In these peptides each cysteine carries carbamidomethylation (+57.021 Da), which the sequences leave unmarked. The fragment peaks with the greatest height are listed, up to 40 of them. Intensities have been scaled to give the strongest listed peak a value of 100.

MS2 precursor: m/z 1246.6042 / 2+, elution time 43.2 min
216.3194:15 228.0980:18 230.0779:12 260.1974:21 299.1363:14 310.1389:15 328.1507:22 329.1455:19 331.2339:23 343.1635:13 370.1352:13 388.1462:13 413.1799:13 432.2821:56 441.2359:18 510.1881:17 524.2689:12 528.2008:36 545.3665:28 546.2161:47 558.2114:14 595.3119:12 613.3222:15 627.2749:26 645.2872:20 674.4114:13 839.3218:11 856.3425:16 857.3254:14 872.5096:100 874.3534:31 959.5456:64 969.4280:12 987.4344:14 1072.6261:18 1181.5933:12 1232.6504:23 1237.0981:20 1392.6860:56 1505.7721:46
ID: TGSAGGDVNDIICCLSPTEITALK [very high, 99%]
Modifications: only the fixed ones; Formula: C103H174N28O39S2; Calculated mass: 2491.1934 Da; Share of listed intensity explained: 86%; From protein: Annexin (EmuJ_000041300, A0A087VX61); Position in protein: 91-114; Order not fixed by the main ion series: T1-D7, N9-D10, P17-T18, L23-K24
Fragment assignments: y8+ (872.5096), y9+ (959.5456), y12+ (1392.6860), y4+ (432.2821), b7+ (546.2161), y13+ (1505.7721), b7-H2O+ (528.2008), b10+ (874.3534), y5+ (545.3665), b8-H2O+ (627.2749), y11+ (1232.6504), y3+ (331.2339), PTE internal (328.1507), y2+ (260.1974), b8+ (645.2872), DVN internal (329.1455), b3-H2O+ (228.0980), PTEI internal (441.2359), y10+ (1072.6261), b10-H2O+ (856.3425), PTEITA internal (613.3222), PTE-H2O internal (310.1389), b11+ (987.4344), b10-NH3+ (857.3254), b4-H2O+ (299.1363), b6-H2O+ (413.1799), y6+ (674.4114), NDI internal (343.1635), ND internal (230.0779), b11-H2O+ (969.4280)

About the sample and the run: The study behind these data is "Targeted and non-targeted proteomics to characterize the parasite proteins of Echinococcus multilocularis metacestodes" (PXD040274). Source species: Echinococcus multilocularis. Recorded for this sample: material: metacestode vesicle tissue; method: nanoLC C18, Q Exactive, data-dependent label-free. Digested with trypsin. Fragment ions were generated by HCD.